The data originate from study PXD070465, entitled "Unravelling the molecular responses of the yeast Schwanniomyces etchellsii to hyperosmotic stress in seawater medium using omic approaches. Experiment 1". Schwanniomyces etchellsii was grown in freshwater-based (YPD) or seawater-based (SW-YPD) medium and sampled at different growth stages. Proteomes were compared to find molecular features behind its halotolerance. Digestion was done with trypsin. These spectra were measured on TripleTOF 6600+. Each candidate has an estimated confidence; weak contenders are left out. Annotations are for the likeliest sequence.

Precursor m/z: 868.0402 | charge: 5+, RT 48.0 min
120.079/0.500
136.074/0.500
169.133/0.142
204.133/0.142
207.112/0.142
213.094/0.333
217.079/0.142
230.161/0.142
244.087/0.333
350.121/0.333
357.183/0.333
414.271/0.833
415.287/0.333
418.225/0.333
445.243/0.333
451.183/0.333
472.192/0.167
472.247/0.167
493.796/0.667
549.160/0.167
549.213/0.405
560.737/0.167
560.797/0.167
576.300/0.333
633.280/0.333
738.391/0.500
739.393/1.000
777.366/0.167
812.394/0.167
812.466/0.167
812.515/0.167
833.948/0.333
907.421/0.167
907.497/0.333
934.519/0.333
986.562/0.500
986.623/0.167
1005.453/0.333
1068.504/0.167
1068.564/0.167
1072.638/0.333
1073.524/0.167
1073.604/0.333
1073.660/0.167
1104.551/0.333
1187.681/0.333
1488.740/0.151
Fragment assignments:
| m/z | ion |
|---|---|
| 204.13 | y2 |
| 414.27 | y4 |
| 738.39 | b7 |
| 418.23 | b8^2+ |
| 934.52 | b9 |
| 120.08 | imm. F |
| 136.07 | imm. Y |
Peptide candidates:
* AAIRDPNPVVFLENEILYGESFEMSEEALSPDFVLPIGK (tentative, 60%)